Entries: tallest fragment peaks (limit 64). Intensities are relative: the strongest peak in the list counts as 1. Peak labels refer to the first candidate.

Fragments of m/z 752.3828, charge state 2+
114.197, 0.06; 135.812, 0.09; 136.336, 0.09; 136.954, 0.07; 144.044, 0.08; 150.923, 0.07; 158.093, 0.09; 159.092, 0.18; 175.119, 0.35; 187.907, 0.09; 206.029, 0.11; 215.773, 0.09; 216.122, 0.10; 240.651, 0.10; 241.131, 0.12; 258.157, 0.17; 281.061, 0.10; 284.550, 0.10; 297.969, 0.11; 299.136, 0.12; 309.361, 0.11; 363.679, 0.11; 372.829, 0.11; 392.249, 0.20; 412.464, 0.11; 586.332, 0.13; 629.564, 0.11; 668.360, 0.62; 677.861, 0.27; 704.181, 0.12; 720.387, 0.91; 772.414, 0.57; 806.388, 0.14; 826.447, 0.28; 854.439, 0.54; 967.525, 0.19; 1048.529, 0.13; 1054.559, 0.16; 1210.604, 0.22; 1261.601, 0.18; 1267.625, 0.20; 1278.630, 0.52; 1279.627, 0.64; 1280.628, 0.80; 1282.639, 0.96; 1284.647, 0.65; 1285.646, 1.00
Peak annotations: 175.119 y1 +R | 392.249 b1 +[TMTpro]-S | 668.360 b3 +FE | 854.439 b4 +W | 967.525 b5 +L | 1054.559 b6 +S | 158.093 y1-NH3 | 258.157 y2-CH4SO | 586.332 y5-CH4SO | 772.414 y6-CH4SO | 1048.529 y8-CH4SO | 826.447 a4 | 720.387 precursor-CH4SO^2 | 159.092 immonium W
Match: [TMTpro]-SFEWLSQM[Oxidation]R
Conf.: near certain, 99%
Mods: a TMTpro tag on the N-terminus and oxidation on M8 | Calculated monoisotopic mass: 1502.7512 Da | Cleavages seen: 6 of 8 | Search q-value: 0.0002 | Protein match: Cytoplasmic dynein 1 heavy chain 1 (Dync1h1, Q9JHU4)

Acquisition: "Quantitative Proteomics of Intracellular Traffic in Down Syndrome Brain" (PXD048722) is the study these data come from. Source species: Mus musculus. The study asks whether chronic fluoxetine treatment in young adulthood changes the synaptic proteome of the cerebral cortex in the Ts65Dn Down syndrome mouse model compared with euploid littermates. Male trisomic and euploid mice received fluoxetine or water from 28 to 88 days of age (4 per group), and synaptic fractions were compared by multiplexed quantitative proteomics. Sample conditions: strain: Ts65Dn x B6C3F1 offspring; material: cerebral cortex synaptic fraction; extract: Triton-insoluble synaptic fraction. The digestion used trypsin. Which instrument? Orbitrap Fusion.